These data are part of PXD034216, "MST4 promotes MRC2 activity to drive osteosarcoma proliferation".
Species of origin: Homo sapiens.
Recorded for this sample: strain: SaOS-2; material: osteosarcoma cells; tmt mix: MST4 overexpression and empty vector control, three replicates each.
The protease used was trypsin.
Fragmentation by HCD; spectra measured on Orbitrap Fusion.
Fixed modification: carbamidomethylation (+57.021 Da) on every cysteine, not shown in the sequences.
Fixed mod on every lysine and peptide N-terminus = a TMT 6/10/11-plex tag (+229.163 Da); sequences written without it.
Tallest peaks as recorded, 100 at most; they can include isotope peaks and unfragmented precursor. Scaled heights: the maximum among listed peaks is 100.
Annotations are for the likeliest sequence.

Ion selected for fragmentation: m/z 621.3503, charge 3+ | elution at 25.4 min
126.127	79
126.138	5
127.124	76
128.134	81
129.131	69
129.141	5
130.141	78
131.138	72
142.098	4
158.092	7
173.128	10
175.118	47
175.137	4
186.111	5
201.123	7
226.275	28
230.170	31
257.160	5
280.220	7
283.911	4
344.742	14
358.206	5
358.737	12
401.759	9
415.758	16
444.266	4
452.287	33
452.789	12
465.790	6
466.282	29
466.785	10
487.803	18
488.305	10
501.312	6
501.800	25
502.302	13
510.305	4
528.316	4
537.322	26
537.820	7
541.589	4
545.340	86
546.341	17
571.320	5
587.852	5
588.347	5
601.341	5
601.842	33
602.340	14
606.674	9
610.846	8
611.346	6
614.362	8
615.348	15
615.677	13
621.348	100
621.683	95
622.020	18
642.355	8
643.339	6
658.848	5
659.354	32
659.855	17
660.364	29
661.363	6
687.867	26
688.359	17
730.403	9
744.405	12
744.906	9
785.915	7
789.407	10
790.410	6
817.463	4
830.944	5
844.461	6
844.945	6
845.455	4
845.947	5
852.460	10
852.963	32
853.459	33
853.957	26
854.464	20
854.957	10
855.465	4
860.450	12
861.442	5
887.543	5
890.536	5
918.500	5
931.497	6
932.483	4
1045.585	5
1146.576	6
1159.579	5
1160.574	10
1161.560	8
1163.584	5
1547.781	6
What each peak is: 126.13 is reporter ion, 127.12 is reporter ion, 128.13 is reporter ion, 129.13 is reporter ion, 129.14 is reporter ion, 130.14 is reporter ion, 131.14 is reporter ion, 158.09 is y1-NH3, 173.13 is internal-TV-CO, 175.12 is y1, 201.12 is internal-TV, 230.17 is whole tag, 257.16 is y2-NH3, 358.21 is y3-NH3, 358.74 is b2++, 415.76 is b3++, 466.28 is b4++, 466.79 is b4++ 13C, 501.80 is b5++, 502.30 is b5++ 13C, 528.32 is y5-NH3, 537.32 is b6++, 537.82 is b6++ 13C, 545.34 is y5, 546.34 is y5 13C, 601.84 is b7++, 602.34 is b7++ 13C, 615.35 is prec-H2O+++, 615.68 is prec-H2O+++ 13C, 621.35 is prec+++, 621.68 is prec+++ 13C, 622.02 is prec+++ 13C2, 642.36 is y6-H2O, 643.34 is y6-NH3, 659.35 is b8++, 659.86 is b8++ 13C, 687.87 is b9++, 744.41 is b10++, 744.91 is b10++ 13C, 785.92 is b11-H2O++, 789.41 is y7, 790.41 is y7 13C, 844.46 is b12++, 860.45 is y8, 1146.58 is y11
First choice: KENTAAEN[+0.9840]GLTVR, 0.99
Elemental formula: C73[13C]8H138N20[15N]2O27; Precursor error: -1.1 ppm; Share of listed intensity explained: 71%; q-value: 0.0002; Organism: Homo sapiens; Measured neutral mass: 1861.029 Da